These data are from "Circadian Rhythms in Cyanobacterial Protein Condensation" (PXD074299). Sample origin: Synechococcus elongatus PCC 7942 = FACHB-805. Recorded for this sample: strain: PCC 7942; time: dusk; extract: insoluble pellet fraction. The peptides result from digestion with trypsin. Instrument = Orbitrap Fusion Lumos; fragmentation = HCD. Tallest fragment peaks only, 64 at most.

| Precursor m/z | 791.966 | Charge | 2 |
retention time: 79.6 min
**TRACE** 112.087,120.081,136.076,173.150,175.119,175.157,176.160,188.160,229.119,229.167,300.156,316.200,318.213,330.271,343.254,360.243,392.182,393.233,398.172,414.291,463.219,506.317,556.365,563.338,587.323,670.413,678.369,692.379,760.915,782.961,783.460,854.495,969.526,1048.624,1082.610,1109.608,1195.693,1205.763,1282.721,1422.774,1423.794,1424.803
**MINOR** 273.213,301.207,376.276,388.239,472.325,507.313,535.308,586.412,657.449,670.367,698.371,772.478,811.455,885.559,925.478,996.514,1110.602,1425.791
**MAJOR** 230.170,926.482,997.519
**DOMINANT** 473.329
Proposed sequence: [+229.1629]-ASFYIDAIPK[+229.1629] (0.99)
Modifications: a TMT 6/10/11-plex tag on the N-terminus and a TMT 6/10/11-plex tag on K10
Matched intensity: 81%
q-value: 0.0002
Protein match: Penicillin V acylase. Cysteine peptidase. MEROPS family C59 (Synpcc7942_2150, Q31L89)
Residues: 234-243
Measured neutral mass: 1581.917 Da
Ion assignments:
immonium F: 120.08
immonium Y: 136.08
int. ID: 229.12
intact tag: 230.17
a1: 273.21
int. IDA: 300.16
b1: 301.21
a2: 360.24
y1: 376.28
b2: 388.24
int. YID: 392.18
int. SFY: 398.17
int. YIDA: 463.22
y2: 473.33
a3: 507.31
b3: 535.31
y3: 586.41
y4: 657.45
a4: 670.37
b4: 698.37
y5: 772.48
precursor-H2O 2+: 782.96
precursor-NH3 2+: 783.46
b5: 811.46
y6: 885.56
b6: 926.48
a7: 969.53
b7: 997.52
y7: 1048.62
a8: 1082.61
b8: 1110.60
y8: 1195.69
y9: 1282.72